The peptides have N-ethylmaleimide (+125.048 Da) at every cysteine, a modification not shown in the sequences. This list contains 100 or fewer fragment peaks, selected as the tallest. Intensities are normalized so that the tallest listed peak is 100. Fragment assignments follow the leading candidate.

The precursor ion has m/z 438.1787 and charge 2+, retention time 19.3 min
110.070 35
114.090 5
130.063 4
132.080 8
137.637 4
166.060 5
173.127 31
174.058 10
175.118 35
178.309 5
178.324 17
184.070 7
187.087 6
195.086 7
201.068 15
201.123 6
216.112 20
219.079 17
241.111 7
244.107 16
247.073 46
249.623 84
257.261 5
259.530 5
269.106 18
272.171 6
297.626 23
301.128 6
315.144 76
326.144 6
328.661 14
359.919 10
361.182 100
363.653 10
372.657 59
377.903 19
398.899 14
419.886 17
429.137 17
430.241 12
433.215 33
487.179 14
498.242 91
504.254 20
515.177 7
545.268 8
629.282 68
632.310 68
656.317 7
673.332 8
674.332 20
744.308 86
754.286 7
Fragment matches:
immonium H 110.07
y1 175.12
internal HG 195.09
a2 219.08
y4-NH3^2 241.11
b2 247.07
y4^2 249.62
internal MH 269.11
y5^2 315.14
y3 361.18
y6-H2O^2 363.65
y6^2 372.66
a4 487.18
y4 498.24
b4 515.18
y5 629.28
y6 744.31
Candidates, best first: {"MDMHGER": 0.98}
Modified residues: none
Theoretical neutral mass: 874.3426 Da
Precursor mass error: +0.3 ppm
Matched intensity: 61%
Bond coverage: 5 of 6
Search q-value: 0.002
Order taken from the database: G5-E6

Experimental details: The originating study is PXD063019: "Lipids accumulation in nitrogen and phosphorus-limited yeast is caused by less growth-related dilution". The study's record names Yarrowia lipolytica and Rhodotorula toruloides. Conditions of this sample: strain: IFO0880; material: cells; method: label-free data-dependent acquisition, Orbitrap Fusion Lumos. Protease used: trypsin. Acquired with HCD fragmentation.